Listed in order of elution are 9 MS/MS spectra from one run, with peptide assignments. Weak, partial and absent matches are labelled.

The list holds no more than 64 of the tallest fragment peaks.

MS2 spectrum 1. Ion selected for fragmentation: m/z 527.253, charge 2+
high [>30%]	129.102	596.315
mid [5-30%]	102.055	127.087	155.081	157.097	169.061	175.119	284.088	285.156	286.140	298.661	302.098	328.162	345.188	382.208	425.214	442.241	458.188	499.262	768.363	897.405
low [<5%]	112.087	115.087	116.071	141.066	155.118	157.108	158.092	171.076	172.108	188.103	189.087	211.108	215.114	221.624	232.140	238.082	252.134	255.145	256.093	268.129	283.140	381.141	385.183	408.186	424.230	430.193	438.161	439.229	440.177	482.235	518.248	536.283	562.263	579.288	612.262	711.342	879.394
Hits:
  GVEGDPGPP[Oxidation]GR (confidence 75%)
Observed mass: 1052.491 Da
Fragment assignments:
m/z 102.055: immonium E
m/z 112.087: immonium R-NH3
m/z 127.087: int. PG-CO
m/z 129.102: a2
m/z 155.081: int. PG
m/z 157.097: b2
m/z 157.108: y1-H2O
m/z 158.092: y1-NH3
m/z 171.076: int. P[Oxidation]G
m/z 175.119: y1
m/z 211.108: int. PP[Oxidation]
m/z 215.114: y2-NH3
m/z 232.140: y2
m/z 252.134: int. PGP
m/z 268.129: b3-H2O
m/z 284.088: int. EGD-H2O
m/z 286.140: b3
m/z 298.661: y6(2+)
m/z 302.098: int. EGD
m/z 328.162: y3-NH3
m/z 345.188: y3
m/z 424.230: y4-H2O
m/z 425.214: y4-NH3
m/z 430.193: a5
m/z 440.177: b5-H2O
m/z 442.241: y4
m/z 458.188: b5
m/z 482.235: y5-NH3
m/z 499.262: y5
m/z 518.248: precursor-H2O(2+)
m/z 579.288: y6-NH3
m/z 596.315: y6
m/z 612.262: b7
m/z 711.342: y7
m/z 768.363: y8
m/z 897.405: y9

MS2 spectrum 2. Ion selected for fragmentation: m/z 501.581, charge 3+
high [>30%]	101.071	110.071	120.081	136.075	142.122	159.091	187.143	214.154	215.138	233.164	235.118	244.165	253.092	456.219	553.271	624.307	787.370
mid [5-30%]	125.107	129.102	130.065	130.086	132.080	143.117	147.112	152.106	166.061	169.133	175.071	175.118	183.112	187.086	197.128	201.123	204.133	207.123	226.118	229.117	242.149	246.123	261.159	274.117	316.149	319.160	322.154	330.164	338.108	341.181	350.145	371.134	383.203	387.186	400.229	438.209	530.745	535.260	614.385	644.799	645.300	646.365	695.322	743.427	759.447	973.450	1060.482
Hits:
  LTLDSWYAPHN[Deamidated]GK (confidence 99%)
Elemental formula: C69H99N17O21 | Observed mass: 1501.721 Da
Fragment assignments:
m/z 110.071: immonium H
m/z 129.102: y1-H2O
m/z 130.086: y1-NH3
m/z 136.075: immonium Y
m/z 147.112: y1
m/z 159.091: immonium W
m/z 187.143: a2
m/z 197.128: b2-H2O
m/z 201.123: int. LD-CO
m/z 204.133: y2
m/z 207.123: int. PH-CO
m/z 215.138: b2
m/z 229.117: int. LD
m/z 235.118: int. PH
m/z 246.123: int. SW-CO
m/z 253.092: int. HN[Deamidated]
m/z 274.117: int. SW
m/z 316.149: int. LDS
m/z 319.160: y3
m/z 330.164: int. TLD
m/z 350.145: int. PHN[Deamidated]
m/z 438.209: y4-H2O
m/z 456.219: y4
m/z 530.745: y9(2+)
m/z 553.271: y5
m/z 624.307: y6
m/z 644.799: y11(2+)
m/z 645.300: y11(2+) isotope
m/z 695.322: y12(2+)
m/z 787.370: y7
m/z 973.450: y8
m/z 1060.482: y9

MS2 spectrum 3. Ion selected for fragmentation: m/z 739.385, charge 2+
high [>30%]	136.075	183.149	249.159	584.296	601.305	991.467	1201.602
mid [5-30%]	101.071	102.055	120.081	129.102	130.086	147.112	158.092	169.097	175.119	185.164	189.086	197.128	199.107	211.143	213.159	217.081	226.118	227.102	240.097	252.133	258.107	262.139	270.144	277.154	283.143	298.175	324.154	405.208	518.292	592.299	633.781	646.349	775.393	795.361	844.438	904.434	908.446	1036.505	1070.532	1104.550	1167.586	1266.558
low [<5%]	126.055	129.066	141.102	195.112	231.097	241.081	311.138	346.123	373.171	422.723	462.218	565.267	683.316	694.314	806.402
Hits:
  YLPLSEEQITER (confidence 90%)
Elemental formula: C65H104N16O23 | Observed mass: 1476.755 Da
Fragment assignments:
m/z 101.071: immonium Q
m/z 102.055: immonium E
m/z 136.075: immonium Y
m/z 158.092: y1-NH3
m/z 175.119: y1
m/z 183.149: int. LP-CO
m/z 189.086: int. SE-CO
m/z 211.143: int. LP
m/z 217.081: int. SE
m/z 231.097: int. TE
m/z 240.097: int. EQ-H2O
m/z 249.159: a2
m/z 258.107: int. EQ
m/z 277.154: b2
m/z 298.175: int. PLS
m/z 346.123: int. SEE
m/z 405.208: y3
m/z 518.292: y4
m/z 592.299: y10-H2O(2+)
m/z 601.305: y10(2+)
m/z 646.349: y5
m/z 775.393: y6
m/z 904.434: y7
m/z 991.467: y8
m/z 1104.550: y9
m/z 1201.602: y10

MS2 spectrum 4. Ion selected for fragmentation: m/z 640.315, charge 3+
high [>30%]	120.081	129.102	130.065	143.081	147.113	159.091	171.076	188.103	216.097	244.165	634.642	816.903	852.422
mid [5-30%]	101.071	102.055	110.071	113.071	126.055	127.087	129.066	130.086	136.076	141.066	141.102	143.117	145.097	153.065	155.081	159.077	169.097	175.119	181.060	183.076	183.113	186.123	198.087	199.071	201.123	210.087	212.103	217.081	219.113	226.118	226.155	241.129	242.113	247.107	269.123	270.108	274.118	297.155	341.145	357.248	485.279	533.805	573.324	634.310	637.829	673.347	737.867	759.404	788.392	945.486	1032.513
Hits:
  NTAGTEAGK[Carbamidomethyl]SWWSELPK (confidence 75%)
Observed mass: 1917.923 Da
Fragment assignments:
m/z 101.071: int. AG-CO
m/z 102.055: immonium E
m/z 129.066: int. AG
m/z 129.102: y1-H2O
m/z 130.086: y1-NH3
m/z 141.066: int. GT-H2O
m/z 147.113: y1
m/z 159.077: int. GT
m/z 159.091: immonium W
m/z 188.103: a2
m/z 198.087: b2-H2O
m/z 199.071: b2-NH3
m/z 216.097: b2
m/z 217.081: int. SE
m/z 226.155: y2-H2O
m/z 244.165: y2
m/z 269.123: b3-H2O
m/z 270.108: b3-NH3
m/z 274.118: int. SW
m/z 357.248: y3
m/z 573.324: y5
m/z 634.310: precursor-H2O(3+)
m/z 634.642: precursor-NH3(3+)
m/z 637.829: y10(2+)
m/z 673.347: y11(2+)
m/z 737.867: y12(2+)
m/z 759.404: y6
m/z 788.392: y13(2+)
m/z 816.903: y14(2+)
m/z 852.422: y15(2+)
m/z 945.486: y7
m/z 1032.513: y8

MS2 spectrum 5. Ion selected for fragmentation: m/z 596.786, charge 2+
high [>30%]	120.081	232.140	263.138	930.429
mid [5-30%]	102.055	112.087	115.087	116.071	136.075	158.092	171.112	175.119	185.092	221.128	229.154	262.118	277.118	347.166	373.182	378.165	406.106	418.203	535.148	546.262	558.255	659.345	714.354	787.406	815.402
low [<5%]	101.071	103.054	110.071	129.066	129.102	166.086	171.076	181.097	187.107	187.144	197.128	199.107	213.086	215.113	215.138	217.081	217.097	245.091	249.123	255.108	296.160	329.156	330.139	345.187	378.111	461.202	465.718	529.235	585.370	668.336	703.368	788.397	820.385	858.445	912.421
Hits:
  TDRPPTFDPF (confidence 99%)
Elemental formula: C55H77N13O17 | Observed mass: 1191.557 Da
Fragment assignments:
m/z 112.087: immonium R-NH3
m/z 120.081: immonium F
m/z 166.086: y1
m/z 171.112: int. PT-CO
m/z 181.097: int. PT-H2O
m/z 185.092: int. DP-CO
m/z 199.107: int. PT
m/z 213.086: int. DP
m/z 217.081: b2
m/z 221.128: int. TF-CO
m/z 249.123: int. TF
m/z 263.138: y2
m/z 296.160: int. PPT
m/z 345.187: a3
m/z 373.182: b3
m/z 378.165: y3
m/z 461.202: int. PTFD
m/z 465.718: b8(2+)
m/z 546.262: y9(2+)
m/z 558.255: int. PPTFD
m/z 668.336: b6
m/z 787.406: a7
m/z 815.402: b7
m/z 820.385: y7
m/z 912.421: b8-H2O
m/z 930.429: b8

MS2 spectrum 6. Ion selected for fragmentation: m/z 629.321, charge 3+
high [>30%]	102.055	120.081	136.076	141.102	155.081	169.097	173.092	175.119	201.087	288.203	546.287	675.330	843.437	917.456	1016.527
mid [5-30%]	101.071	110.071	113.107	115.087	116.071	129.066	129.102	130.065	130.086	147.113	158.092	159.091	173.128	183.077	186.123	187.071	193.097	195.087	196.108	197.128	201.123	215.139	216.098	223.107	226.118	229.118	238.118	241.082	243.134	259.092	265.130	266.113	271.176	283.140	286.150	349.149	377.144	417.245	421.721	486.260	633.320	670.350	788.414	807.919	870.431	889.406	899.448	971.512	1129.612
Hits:
  AEAGENK[Carbamidomethyl]IVELEEELR (confidence 60%)
  AEAGE[Carbamidomethyl]NKIVELEEELR (confidence 10%)
Observed mass: 1884.941 Da
Fragment assignments for the first candidate:
m/z 101.071: int. AG-CO
m/z 102.055: immonium E
m/z 129.066: int. AG
m/z 158.092: y1-NH3
m/z 173.092: a2
m/z 175.119: y1
m/z 183.077: b2-H2O
m/z 187.071: int. GE
m/z 201.087: b2
m/z 201.123: int. VE-CO
m/z 215.139: int. EL-CO
m/z 229.118: int. VE
m/z 241.082: int. EE-H2O
m/z 243.134: int. EL
m/z 259.092: int. EE
m/z 271.176: y2-NH3
m/z 288.203: y2
m/z 417.245: y3
m/z 546.287: y4
m/z 675.330: y5
m/z 788.414: y6
m/z 807.919: y13(2+)
m/z 843.437: y14(2+)
m/z 870.431: b8
m/z 899.448: y7-H2O
m/z 917.456: y7
m/z 1016.527: y8
m/z 1129.612: y9

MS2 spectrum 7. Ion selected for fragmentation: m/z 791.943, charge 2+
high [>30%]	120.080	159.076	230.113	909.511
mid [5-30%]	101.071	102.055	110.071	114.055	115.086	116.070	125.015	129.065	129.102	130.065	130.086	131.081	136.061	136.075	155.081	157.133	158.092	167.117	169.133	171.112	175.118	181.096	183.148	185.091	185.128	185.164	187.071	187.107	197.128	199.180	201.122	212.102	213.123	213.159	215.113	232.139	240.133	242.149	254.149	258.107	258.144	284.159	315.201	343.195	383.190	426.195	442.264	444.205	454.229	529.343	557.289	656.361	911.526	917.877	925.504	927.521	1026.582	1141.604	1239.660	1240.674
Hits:
  TGAIVDVP[Oxidation]VGEALLGR (confidence 70%)
Observed mass: 1581.871 Da
Fragment assignments:
m/z 101.071: int. GA-CO
m/z 102.055: immonium E
m/z 129.065: int. GA
m/z 131.081: a2
m/z 157.133: int. AI-CO
m/z 158.092: y1-NH3
m/z 159.076: b2
m/z 171.112: int. LG
m/z 175.118: y1
m/z 185.128: int. AI
m/z 185.164: int. IV-CO
m/z 187.071: int. GE
m/z 212.102: b3-H2O
m/z 213.123: int. VP[Oxidation]
m/z 213.159: int. IV
m/z 215.113: y2-NH3
m/z 230.113: b3
m/z 232.139: y2
m/z 242.149: int. GAI
m/z 258.107: int. GEA
m/z 315.201: a4
m/z 343.195: b4
m/z 442.264: b5
m/z 529.343: y5
m/z 557.289: b6
m/z 656.361: b7
m/z 909.511: y9-H2O
m/z 927.521: y9
m/z 1026.582: y10
m/z 1141.604: y11
m/z 1240.674: y12

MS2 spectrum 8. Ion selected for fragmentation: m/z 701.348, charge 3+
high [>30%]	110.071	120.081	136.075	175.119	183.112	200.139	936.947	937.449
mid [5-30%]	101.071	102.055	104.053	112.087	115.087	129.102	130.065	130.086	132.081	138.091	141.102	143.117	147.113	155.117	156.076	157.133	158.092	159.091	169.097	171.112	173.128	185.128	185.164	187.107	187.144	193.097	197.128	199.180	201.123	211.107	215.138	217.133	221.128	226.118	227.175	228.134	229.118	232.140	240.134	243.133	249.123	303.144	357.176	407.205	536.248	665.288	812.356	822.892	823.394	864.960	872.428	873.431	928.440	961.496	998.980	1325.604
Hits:
  NLEVYRPFPATFEEMTR isolated at M+2 (confidence 99%)
Elemental formula: C95H142N24O28S | Observed mass: 2101.022 Da (M+2 peak)
Fragment assignments:
m/z 102.055: immonium E
m/z 104.053: immonium M
m/z 112.087: immonium R-NH3
m/z 120.081: immonium F
m/z 136.075: immonium Y
m/z 141.102: int. PA-CO
m/z 158.092: y1-NH3
m/z 169.097: int. PA
m/z 175.119: y1
m/z 200.139: a2
m/z 201.123: int. EV-CO
m/z 211.107: b2-NH3
m/z 215.138: int. LE-CO
m/z 221.128: int. TF-CO
m/z 228.134: b2
m/z 229.118: int. EV
m/z 243.133: int. LE
m/z 249.123: int. TF
m/z 357.176: b3
m/z 407.205: y3
m/z 536.248: y4
m/z 665.288: y5
m/z 812.356: y6
m/z 822.892: y13(2+)
m/z 823.394: y13(2+) isotope
m/z 872.428: y14(2+)
m/z 928.440: y15-NH3(2+)
m/z 936.947: y15(2+)
m/z 937.449: y15(2+) isotope
m/z 1325.604: y11

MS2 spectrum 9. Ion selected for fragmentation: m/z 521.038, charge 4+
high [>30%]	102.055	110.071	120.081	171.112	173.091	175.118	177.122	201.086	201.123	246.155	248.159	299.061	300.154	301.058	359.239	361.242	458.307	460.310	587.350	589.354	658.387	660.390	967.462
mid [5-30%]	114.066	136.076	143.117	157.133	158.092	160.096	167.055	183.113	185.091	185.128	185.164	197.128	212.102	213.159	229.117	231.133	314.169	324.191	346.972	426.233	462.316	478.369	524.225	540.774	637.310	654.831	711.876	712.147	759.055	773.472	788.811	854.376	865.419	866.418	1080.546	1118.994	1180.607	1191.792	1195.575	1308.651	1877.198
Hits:
  IGATTPSHMALVEIAEVLAR isolated at M+2 (confidence 99%)
Elemental formula: C91H155N25O28S | Observed mass: 2080.123 Da (M+2 peak)
Fragment assignments:
m/z 102.055: immonium E
m/z 110.071: immonium H
m/z 143.117: a2
m/z 158.092: y1-NH3
m/z 171.112: b2
m/z 175.118: y1
m/z 246.155: y2
m/z 300.154: int. TTP
m/z 314.169: int. EIA
m/z 359.239: y3
m/z 426.233: b5-H2O
m/z 458.307: y4
m/z 524.225: int. PSHMA
m/z 540.774: b11(2+)
m/z 587.350: y5
m/z 637.310: int. PSHMAL
m/z 654.831: b13(2+)
m/z 658.387: y6
m/z 967.462: b10
m/z 1080.546: b11
m/z 1308.651: b13

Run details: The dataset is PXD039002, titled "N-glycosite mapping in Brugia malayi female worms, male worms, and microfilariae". Taxonomy: Brugia malayi. Recorded for this sample: material: microfilariae; time: microfilariae; treatment: PNGase F deglycosylation in 18O water; extract: total tryptic peptides (no enrichment). Digest: trypsin. For these measurements the instrument was Q Exactive and fragmentation was done by HCD.